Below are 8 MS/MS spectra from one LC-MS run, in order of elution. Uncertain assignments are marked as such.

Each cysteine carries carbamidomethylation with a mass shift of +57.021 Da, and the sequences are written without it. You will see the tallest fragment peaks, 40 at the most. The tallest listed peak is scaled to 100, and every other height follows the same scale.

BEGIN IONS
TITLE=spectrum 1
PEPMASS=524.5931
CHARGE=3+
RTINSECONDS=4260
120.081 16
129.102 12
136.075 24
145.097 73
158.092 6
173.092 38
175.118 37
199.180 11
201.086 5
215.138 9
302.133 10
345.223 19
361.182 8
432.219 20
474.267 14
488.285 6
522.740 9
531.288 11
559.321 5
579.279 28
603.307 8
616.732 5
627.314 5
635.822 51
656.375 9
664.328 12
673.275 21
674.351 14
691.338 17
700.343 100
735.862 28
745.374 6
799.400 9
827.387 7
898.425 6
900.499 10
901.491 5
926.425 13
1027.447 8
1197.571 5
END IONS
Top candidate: not identified

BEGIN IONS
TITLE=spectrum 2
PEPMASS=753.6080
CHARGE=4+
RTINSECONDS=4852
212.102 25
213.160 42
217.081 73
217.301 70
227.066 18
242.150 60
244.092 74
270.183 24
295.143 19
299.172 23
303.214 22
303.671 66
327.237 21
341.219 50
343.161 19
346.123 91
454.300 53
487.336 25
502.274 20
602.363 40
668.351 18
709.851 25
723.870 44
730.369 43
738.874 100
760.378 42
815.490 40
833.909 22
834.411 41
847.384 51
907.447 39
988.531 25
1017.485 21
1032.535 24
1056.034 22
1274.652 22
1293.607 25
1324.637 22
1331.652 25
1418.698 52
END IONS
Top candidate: QDVPNFGYYNAETGKYEGMEIDIARK via the M+3 peak (confidence 60%) or QDVPN[Deamidated]FGYYNAETGKYEGMEIDIARK via the M+2 peak (confidence 15%) or QDVPNFGYYN[Deamidated]AETGKYEGMEIDIARK via the M+2 peak (confidence 15%)
Deamidation and a 13C precursor both add about 1 Da.
Matched peaks under the best match:
303.214	y2
487.336	y4
602.363	y5
1032.535	y9
1324.637	y11
244.092	b2
343.161	b3
227.066	b2-NH3

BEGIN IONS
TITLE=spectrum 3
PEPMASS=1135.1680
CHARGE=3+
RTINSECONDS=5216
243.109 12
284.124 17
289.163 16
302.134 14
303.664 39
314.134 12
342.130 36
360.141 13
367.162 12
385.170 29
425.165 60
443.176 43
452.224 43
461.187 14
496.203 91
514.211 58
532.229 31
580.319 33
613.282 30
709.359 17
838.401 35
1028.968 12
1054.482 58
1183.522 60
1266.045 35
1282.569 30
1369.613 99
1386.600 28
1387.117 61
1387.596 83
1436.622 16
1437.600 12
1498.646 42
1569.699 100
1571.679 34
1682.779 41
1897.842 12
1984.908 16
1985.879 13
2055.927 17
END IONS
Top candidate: ETETAVNQSEEEASSQ[Deamidated]IAESVESEEEKYNR (confidence 75%) or ETETAVNQSEEEASSQIAESVESEEEKYNR via the M+1 peak (confidence 10%)
Deamidation and a 13C precursor both add about 1 Da.
Matched peaks under the best match:
289.163	y2
452.224	y3
580.319	y4
709.359	y5
838.401	y6
1054.482	y8
1183.522	y9
1282.569	y10
1369.613	y11
1498.646	y12
1569.699	y13
1682.779	y14
1985.879	y17
1028.968	y18^2
1266.045	y22^2
1387.117	y24^2
1436.622	y25^2
360.141	b3
461.187	b4
532.229	b5
342.130	b3-H2O
443.176	b4-H2O
514.211	b5-H2O
613.282	b6-H2O
243.109	int NQ
284.124	int ETA-H2O
302.134	int ETA

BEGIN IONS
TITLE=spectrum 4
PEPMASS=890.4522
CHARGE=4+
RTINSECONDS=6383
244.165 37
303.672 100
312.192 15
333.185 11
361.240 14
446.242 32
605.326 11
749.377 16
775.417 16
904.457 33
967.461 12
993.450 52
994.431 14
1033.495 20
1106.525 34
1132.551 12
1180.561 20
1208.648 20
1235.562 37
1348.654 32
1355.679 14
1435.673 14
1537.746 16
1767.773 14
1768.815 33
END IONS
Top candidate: YAIDSTKLREELGWKPQFTNFEEGLEDTIK via the M+1 peak (confidence 50%) or YAIDSTKLREELGWKPQFTN[Deamidated]FEEGLEDTIK (confidence 5%)
Deamidation and a 13C precursor both add about 1 Da.
Matched peaks under the best match:
361.240	y3
775.417	y7
904.457	y8
1033.495	y9
1180.561	y10

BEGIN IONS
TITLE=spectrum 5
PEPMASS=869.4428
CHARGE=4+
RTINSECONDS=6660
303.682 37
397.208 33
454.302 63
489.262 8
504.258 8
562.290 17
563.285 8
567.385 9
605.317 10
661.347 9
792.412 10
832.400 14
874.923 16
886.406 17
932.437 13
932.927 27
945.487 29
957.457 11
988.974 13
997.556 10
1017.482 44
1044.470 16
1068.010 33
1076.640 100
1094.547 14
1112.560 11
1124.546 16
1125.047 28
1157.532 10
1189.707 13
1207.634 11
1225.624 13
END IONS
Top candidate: VKFETVSFSSILTGIDSGRYQLSANNFNYSK via the M+2 peak (confidence 90%)
Chemical formula: C156H238N40O50 | Residues the ladder does not order: V1-S10, S17-Y20, Q21-L22, N25-N28, Y29-K31
Matched peaks:
397.208	y3
886.406	y7
957.457	y8
1044.470	y9
874.923	y15^2
932.437	y16^2
988.974	y17^2
1017.482	y18^2
1068.010	y19^2
1124.546	y20^2
1112.560	b10
1225.624	b11
1094.547	b20^2
504.258	b9-H2O^2
1207.634	b11-H2O
661.347	b12-NH3^2
1125.047	y20^2 M+1

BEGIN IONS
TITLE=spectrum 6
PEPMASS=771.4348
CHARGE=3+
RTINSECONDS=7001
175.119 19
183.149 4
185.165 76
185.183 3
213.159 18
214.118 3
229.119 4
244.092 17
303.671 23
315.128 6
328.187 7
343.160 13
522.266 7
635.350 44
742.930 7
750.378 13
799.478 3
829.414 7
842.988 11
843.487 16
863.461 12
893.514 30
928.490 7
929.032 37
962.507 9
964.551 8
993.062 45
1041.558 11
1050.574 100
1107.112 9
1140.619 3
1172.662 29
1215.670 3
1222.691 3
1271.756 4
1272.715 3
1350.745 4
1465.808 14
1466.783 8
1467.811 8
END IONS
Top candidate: VIN[Deamidated]GAATSLGRVPIVLDIFAER (confidence 99%)
Chemical formula: C104H174N28O31 | Residues the ladder does not order: G10-R11, P13-V15, F19-E21
Matched peaks:
175.119	y1
522.266	y4
635.350	y5
750.378	y6
863.461	y7
1172.662	y10
742.930	y13^2
799.478	y14^2
842.988	y15^2
893.514	y16^2
929.032	y17^2
964.551	y18^2
993.062	y19^2
1050.574	y20^2
1107.112	y21^2
213.159	b2
328.187	b3
1041.558	b11
185.165	a2
229.119	int IN[Deamidated]
244.092	int N[Deamidated]GA
315.128	int N[Deamidated]GAA
843.487	y15^2 M+1

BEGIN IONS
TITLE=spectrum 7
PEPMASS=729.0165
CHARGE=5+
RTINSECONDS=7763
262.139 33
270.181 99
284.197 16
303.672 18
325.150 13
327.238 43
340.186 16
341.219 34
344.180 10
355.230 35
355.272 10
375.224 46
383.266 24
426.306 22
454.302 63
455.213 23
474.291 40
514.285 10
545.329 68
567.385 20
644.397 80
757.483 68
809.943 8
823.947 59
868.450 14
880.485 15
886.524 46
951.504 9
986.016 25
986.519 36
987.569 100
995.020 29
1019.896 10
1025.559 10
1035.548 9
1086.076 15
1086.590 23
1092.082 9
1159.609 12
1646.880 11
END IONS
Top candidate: AIGLVIPELN[Deamidated]GKLDGAAQRVPVPTGSVTELVAVLDK (confidence 65%) or AIGLVIPELNGKLDGAAQRVPVPTGSVTELVAVLDK via the M+1 peak (confidence 15%) or AIGLVIPELNGKLDGAAQ[Deamidated]RVPVPTGSVTELVAVLDK (confidence 5%)
Matched peaks under the best match:
262.139	y2
375.224	y3
474.291	y4
545.329	y5
644.397	y6
757.483	y7
886.524	y8
987.569	y9
1025.559	y30^3
355.230	b4
454.302	b5
567.385	b6
327.238	a4
426.306	a5
270.181	int GLV
284.197	int IGL
340.186	int IPE
344.180	int TEL
383.266	int IGLV
455.213	int PELN[Deamidated]

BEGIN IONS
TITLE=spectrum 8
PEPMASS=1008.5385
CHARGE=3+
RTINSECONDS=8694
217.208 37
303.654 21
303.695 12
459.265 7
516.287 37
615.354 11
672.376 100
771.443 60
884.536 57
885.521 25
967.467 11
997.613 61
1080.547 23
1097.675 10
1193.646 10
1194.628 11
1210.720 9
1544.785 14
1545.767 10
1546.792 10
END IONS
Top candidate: KLMNFFADILNDTSTTNVLLVGVGNIGR via the M+1 peak (confidence 80%) or KLMNFFADILN[Deamidated]DTSTTNVLLVGVGNIGR (confidence 5%)
Deamidation and a 13C precursor both add about 1 Da.
Matched peaks under the best match:
459.265	y4
516.287	y5
615.354	y6
672.376	y7
771.443	y8
997.613	y10
1210.720	y12
967.467	b8
1080.547	b9

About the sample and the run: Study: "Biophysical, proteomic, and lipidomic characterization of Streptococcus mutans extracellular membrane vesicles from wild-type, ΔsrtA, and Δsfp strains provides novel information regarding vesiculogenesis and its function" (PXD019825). Species sampled: Streptococcus mutans serotype C. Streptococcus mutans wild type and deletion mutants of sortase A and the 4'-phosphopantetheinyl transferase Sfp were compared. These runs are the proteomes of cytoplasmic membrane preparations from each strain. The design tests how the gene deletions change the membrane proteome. Conditions of this sample: material: cytoplasmic membrane; medium: Terleckyj defined medium; genotype: wild type. Cleaved with trypsin. The spectra were recorded on Q Exactive HF.